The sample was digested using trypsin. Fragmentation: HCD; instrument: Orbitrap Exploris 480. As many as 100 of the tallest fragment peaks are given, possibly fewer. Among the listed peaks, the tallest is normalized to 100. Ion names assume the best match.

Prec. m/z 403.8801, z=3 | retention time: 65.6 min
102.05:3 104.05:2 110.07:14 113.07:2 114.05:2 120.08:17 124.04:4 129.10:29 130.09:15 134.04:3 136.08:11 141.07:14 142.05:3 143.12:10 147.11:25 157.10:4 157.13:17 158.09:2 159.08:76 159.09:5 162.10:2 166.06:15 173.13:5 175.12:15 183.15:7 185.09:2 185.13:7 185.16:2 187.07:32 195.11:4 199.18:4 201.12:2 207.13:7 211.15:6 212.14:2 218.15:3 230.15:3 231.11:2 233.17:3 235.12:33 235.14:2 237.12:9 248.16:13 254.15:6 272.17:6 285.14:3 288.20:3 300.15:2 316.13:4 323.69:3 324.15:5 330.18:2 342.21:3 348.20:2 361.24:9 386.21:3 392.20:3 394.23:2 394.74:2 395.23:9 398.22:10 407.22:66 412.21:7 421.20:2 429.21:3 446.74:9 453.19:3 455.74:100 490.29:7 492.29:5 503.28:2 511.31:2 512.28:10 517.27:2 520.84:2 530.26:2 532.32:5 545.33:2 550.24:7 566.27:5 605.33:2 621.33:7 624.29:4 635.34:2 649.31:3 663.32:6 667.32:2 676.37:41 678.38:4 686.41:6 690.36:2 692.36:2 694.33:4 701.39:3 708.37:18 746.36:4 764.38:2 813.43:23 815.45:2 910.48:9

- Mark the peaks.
  y1 147.11, y2 248.16, y3 361.24, y4 490.29, y5 676.37, y6 813.43, y6^2 407.22, y7 910.48, y7^2 455.74, y8^2 512.28, b2 187.07, b3 300.15, y1-H2O 129.10, y1-NH3 130.09, y2-H2O 230.15, y7-H2O^2 446.74, y8-H2O^2 503.28, a2 159.08, internal AL-CO 157.13, internal LP-CO 183.15, internal AL 185.13, internal PH-CO 207.13, internal LP 211.15, internal PH 235.12, internal WE 316.13, internal HW 324.15, internal LPH 348.20, internal PHW 421.20, internal WEL 429.21, internal HWE 453.19, internal WELT 530.26, internal PHWE 550.24, internal HWEL 566.27, internal PHWEL 663.32, internal PHWELT 764.38, Imm-E 102.05, Imm-H 110.07, Imm-W 159.09

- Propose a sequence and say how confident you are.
  DALPHWELTK - 0.99

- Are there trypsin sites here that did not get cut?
  None present.

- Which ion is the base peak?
  That peak, m/z 455.74, is y7^2: the last 7 residues (PHWELTK), charge 2+.

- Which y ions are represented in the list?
  y1, y2, y3, y4, y5, y6, y7 and y8.

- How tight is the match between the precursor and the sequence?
  Theory gives m/z 403.8803; the error is then -0.4 ppm.